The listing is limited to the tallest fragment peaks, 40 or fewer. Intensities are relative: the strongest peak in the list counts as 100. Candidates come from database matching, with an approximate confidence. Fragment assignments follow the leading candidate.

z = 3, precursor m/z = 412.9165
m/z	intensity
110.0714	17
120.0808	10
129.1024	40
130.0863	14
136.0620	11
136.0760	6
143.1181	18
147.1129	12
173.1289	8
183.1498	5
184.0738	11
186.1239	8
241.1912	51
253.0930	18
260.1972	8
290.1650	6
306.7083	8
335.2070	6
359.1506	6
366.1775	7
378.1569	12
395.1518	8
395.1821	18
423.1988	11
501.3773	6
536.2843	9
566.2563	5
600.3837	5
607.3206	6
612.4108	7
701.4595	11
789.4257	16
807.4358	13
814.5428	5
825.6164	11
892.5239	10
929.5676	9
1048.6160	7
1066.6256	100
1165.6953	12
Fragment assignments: imm(H) at 110.07 | y1-H2O at 129.10 | y1-NH3 at 130.09 | a2 at 143.12 | y1 at 147.11 | internal HD at 253.09 | y2 at 260.20 | b3-H2O at 290.17 | y5-H2O++ at 306.71 | internal HDI at 366.18 | b4 at 423.20 | y4 at 501.38 | b5 at 536.28 | b6 at 607.32 | y5-H2O at 612.41 | y6 at 701.46 | y7 at 814.54 | y8 at 929.57 | y9-H2O at 1048.62 | y9 at 1066.63 | y10 at 1165.70
ID: AVHDIAEKLIK
Match probability: 99%
Mods: none
Chemical formula: C56H97N15O16
Calculated mass: 1235.7238 Da
Precursor mass error: +3.1 ppm
Share of listed intensity explained: 60%
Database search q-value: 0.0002
Species: Homo sapiens

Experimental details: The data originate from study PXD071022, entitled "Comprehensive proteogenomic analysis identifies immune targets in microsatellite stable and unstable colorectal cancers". The sample originates from Homo sapiens. Sample conditions: material: primary tumor tissue (colon); clinical group: colorectal adenocarcinoma; extract: HLA class I peptides (W6/32 immunoprecipitation). No protease digestion was performed before the peptides were measured. Note that the instrument was Orbitrap Ascend.